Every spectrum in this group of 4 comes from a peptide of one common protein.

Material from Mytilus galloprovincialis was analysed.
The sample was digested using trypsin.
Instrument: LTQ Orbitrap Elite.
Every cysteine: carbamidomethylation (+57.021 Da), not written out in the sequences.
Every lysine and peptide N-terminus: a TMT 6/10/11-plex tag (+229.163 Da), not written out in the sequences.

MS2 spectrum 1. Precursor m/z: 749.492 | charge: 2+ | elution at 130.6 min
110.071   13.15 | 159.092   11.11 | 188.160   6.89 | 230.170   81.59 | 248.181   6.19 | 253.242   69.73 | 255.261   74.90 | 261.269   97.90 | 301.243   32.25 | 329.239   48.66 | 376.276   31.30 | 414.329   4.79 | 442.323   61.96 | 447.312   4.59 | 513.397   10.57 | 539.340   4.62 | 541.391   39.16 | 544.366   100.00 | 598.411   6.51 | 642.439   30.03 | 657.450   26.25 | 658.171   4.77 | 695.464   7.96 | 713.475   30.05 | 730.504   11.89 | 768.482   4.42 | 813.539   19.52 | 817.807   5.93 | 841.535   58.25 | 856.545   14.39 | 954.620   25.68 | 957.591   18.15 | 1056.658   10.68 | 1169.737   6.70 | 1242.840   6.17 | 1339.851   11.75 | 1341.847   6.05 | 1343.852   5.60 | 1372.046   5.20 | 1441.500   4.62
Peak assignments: {"y1 +K": 376.276, "y2 +A": 447.312, "y3 +P": 544.366, "y4 +L": 657.450, "y6 +AQ": 856.545, "y7 +T": 957.591, "y8 +V": 1056.658, "y9 +L": 1169.737, "b1 +V": 329.239, "b2 +L": 442.323, "b3 +V": 541.391, "b4 +T": 642.439, "b5 +A": 713.475, "b6 +Q": 841.535, "b7 +L": 954.620, "y5-NH3": 768.482, "b5-H2O": 695.464, "a1": 301.243, "a2": 414.329, "a3": 513.397, "a6": 813.539, "tag ion": 230.170}
Match: VLVTAQLPAK
Conf.: 99%

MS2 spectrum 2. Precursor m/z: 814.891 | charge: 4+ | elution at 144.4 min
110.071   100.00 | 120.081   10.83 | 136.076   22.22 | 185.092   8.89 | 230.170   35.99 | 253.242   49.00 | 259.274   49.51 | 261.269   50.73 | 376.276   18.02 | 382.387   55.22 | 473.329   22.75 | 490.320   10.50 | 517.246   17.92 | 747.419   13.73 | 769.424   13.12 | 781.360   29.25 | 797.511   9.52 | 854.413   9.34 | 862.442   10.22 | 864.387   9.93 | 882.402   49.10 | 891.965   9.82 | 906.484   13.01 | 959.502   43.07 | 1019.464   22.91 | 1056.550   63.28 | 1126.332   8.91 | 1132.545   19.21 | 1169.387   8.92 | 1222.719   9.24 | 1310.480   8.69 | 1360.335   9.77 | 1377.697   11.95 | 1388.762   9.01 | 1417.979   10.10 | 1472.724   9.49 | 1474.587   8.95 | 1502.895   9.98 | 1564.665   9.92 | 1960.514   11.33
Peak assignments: {"y1 +K": 376.276, "y2 +N": 490.320, "y4 +EQ": 747.419, "y5 +D": 862.442, "y6 +P": 959.502, "y7 +P": 1056.550, "b3 +DGD": 517.246, "b5 +TY": 781.360, "b6 +T": 882.402, "b7 +H": 1019.464, "b8 +I": 1132.545, "b6-H2O": 864.387, "a6": 854.413, "imm. H": 110.071, "imm. F": 120.081, "imm. Y": 136.076, "tag ion": 230.170}
Match: DGDTYTHICQYFVHYAPPDEQNK
Conf.: 99%

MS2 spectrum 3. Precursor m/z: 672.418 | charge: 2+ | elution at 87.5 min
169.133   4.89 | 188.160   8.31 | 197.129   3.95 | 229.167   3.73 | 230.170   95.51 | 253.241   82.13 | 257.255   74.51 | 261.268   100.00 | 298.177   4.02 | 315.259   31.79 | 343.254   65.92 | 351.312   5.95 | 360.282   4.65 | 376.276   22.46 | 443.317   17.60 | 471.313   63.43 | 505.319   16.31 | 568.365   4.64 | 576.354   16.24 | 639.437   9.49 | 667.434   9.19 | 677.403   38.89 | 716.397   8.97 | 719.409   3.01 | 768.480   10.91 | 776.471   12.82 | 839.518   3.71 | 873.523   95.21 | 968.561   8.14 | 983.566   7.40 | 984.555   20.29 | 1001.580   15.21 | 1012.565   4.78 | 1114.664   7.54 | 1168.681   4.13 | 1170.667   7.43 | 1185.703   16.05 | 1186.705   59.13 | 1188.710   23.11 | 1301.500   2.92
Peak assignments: {"y1 +K": 376.276, "y2 +E": 505.319, "y3 +A": 576.354, "y4 +T": 677.403, "y5 +V": 776.471, "y6 +P": 873.523, "y7 +Q": 1001.580, "b1 +L": 343.254, "b2 +Q": 471.313, "b3 +P": 568.365, "b4 +V": 667.434, "b5 +T": 768.480, "b6 +A": 839.518, "b7 +E": 968.561, "y7-H2O": 983.566, "y7-NH3": 984.555, "a1": 315.259, "a2": 443.317, "a4": 639.437, "int(PV-CO)": 169.133, "int(PV)": 197.129, "int(PVT)": 298.177, "tag ion": 230.170}
Match: LQPVTAEK
Conf.: 99%

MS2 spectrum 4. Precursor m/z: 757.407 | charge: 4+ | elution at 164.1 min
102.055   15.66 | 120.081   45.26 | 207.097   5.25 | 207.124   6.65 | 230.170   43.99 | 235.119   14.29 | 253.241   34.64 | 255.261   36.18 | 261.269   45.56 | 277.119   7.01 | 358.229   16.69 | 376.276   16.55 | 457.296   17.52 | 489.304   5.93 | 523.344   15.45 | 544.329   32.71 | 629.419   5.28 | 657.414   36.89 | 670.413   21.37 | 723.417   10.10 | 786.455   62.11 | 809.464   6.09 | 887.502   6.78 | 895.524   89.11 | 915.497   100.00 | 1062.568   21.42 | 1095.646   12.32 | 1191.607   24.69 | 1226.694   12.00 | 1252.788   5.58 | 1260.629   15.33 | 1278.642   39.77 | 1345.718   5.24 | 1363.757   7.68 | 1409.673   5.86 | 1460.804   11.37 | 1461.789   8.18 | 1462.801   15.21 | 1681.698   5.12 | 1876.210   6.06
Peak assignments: {"y1 +K": 376.276, "y2 +F": 523.344, "y3 +F": 670.413, "y5 +PQ": 895.524, "y6 +K": 1252.788, "y9 2+ +PHM": 809.464, "b1 +Q": 358.229, "b2 +V": 457.296, "b3 +S": 544.329, "b4 +L": 657.414, "b5 +E": 786.455, "b6 +E": 915.497, "b7 +F": 1062.568, "b8 +E": 1191.607, "b9 +S": 1278.642, "b10 +M": 1409.673, "b9-H2O": 1260.629, "a4": 629.419, "a6": 887.502, "int(PH-CO)": 207.124, "int(PH)": 235.119, "int(EF)": 277.119, "int(MK)": 489.304, "int(PHMK)": 723.417, "imm. E": 102.055, "imm. F": 120.081, "tag ion": 230.170}
Match: QVSLEEFESMPHMKPQFFK
Conf.: 99%

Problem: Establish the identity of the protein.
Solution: Transglutaminase-like domain-containing protein (MGAL_10B086807, A0A8B6H439).

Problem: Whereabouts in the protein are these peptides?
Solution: VLVTAQLPAK (434-443), DGDTYTHICQYFVHYAPPDEQNK (458-480), LQPVTAEK (619-626), QVSLEEFESMPHMKPQFFK (833-851).

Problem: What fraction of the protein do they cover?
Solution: The sequence coverage is 60 of 1306 residues, equal to 5%.